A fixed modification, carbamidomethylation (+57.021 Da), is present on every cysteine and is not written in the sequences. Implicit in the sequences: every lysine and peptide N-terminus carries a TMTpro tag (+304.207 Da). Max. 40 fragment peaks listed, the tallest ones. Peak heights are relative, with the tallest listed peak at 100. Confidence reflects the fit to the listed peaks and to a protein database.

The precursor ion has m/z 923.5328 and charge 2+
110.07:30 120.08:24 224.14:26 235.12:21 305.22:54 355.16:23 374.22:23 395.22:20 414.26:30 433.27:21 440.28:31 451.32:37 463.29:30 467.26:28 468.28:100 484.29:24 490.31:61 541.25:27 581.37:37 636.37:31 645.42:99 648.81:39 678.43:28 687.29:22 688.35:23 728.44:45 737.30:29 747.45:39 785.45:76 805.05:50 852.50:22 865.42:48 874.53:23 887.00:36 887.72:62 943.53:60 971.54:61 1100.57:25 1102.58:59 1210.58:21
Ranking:
  YLFGWMVPPK	very strong, 99%
Monoisotopic mass: 1845.0508 Da | Mass error: +0.1 ppm | Cleavages seen: 8 of 9
Assigned peaks: 451.32 (y1), 645.42 (y3), 468.28 (b1), 581.37 (b2), 728.44 (b3), 785.45 (b4), 971.54 (b5), 1102.58 (b6), 440.28 (a1), 943.53 (a5), 120.08 (Imm-F), 305.22 (intact tag)

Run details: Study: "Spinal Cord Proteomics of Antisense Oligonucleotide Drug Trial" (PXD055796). Taxonomy: Homo sapiens. The proteins were cleaved with trypsin. The instrument in this experiment was Orbitrap Astral; ions were fragmented by HCD.